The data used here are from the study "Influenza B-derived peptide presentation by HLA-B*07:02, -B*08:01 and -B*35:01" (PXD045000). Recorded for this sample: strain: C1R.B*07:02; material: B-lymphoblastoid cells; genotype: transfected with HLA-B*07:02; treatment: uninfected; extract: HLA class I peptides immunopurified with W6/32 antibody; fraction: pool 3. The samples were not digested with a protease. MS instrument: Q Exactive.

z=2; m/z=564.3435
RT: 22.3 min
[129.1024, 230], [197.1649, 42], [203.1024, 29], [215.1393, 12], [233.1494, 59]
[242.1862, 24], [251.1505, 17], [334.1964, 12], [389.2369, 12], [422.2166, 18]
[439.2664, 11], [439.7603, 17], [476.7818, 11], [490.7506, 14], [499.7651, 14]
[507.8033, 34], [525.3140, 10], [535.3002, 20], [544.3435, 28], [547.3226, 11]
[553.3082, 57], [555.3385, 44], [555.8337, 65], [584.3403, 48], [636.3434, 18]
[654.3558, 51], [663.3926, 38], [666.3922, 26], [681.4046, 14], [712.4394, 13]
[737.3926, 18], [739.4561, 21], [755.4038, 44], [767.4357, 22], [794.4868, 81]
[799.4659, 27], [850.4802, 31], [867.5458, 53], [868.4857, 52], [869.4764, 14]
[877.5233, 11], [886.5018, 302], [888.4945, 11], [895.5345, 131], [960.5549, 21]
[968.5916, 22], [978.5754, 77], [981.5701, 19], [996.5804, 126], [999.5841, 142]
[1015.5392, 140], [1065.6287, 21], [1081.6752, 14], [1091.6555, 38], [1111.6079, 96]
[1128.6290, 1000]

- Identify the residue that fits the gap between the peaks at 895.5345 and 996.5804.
  Between the peaks lies a gap of 101.0459, matching threonine (T), for which the residue mass is 101.0477.

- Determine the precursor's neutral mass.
  The expression (m/z − 1.00728) × 2 evaluates to 1126.672 Da.

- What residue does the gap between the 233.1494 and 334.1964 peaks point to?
  The spacing comes out at 101.0470. That corresponds to threonine (T), residue mass 101.0477.

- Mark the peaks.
  y2 (233.1494); y3 (334.1964); y5 (584.3403); y6 (712.4394); y7 (799.4659); y8 (886.5018); y9 (999.5841); b2 (242.1862); b5 (544.3435); b6 (681.4046); b7 (794.4868); b8 (895.5345); b9 (996.5804); y2-H2O (215.1393); y8-H2O (868.4857); y8-NH3 (869.4764); y9-H2O (981.5701); b6-H2O (663.3926); b7-NH3^2 (389.2369); b8-H2O (877.5233); b8-H2O^2 (439.2664); b8-NH3^2 (439.7603); b9-H2O (978.5754); a8 (867.5458); a9 (968.5916); precursor-H2O^2 (555.3385); precursor-NH3^2 (555.8337)

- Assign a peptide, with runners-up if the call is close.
  KISSKHLTTL, 0.99

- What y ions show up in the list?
  y2, y3, y5, y6, y7, y8 and y9.

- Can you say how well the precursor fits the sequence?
  The calculated m/z is 564.3428, so the error is +1.3 ppm.

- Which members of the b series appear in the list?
  b2, b5, b6, b7, b8 and b9.